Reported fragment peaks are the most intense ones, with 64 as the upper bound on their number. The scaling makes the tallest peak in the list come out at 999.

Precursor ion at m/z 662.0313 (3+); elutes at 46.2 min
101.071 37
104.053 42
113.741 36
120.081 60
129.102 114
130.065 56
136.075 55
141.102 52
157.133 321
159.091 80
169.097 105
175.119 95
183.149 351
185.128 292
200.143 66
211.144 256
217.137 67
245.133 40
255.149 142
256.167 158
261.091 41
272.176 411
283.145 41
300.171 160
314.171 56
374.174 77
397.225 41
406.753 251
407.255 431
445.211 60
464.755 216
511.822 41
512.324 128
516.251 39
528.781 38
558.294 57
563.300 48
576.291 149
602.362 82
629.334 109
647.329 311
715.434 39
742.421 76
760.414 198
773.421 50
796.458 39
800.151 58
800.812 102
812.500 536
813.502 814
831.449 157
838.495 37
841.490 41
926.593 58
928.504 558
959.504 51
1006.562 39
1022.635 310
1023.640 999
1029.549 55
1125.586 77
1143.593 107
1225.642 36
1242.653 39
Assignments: 104.05 (imm(M)) | 157.13 (a2) | 175.12 (y1) | 185.13 (b2) | 256.17 (b3) | 314.17 (internal AIE) | 374.17 (internal IEM) | 445.21 (internal AIEM) | 464.76 (y8^2+) | 563.30 (y10-H2O^2+) | 576.29 (y4) | 629.33 (b6) | 647.33 (y5) | 742.42 (b7) | 760.41 (y6) | 831.45 (y7) | 841.49 (b8) | 928.50 (y8) | 1029.55 (y9) | 1125.59 (y10-H2O) | 1143.59 (y10) | 1225.64 (y11-NH3) | 1242.65 (y11)
Best match: ALAIEMLVNTPAIANC(+71.04)IR 0.70
Observed mass: 1983.072 Da

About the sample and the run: This one is from Akkermansia muciniphila ATCC BAA-835. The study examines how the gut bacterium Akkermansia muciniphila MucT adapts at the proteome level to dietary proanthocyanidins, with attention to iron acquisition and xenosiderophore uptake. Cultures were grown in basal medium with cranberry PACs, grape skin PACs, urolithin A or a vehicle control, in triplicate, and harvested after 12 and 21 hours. Sample details: strain: MucT (ATCC BAA-835); material: cells; medium: basal medium; treatment: vehicle control; time: 12 h. Peptides were generated by digestion with trypsin. Fragment spectra were generated by HCD and measured on Orbitrap Exploris 480.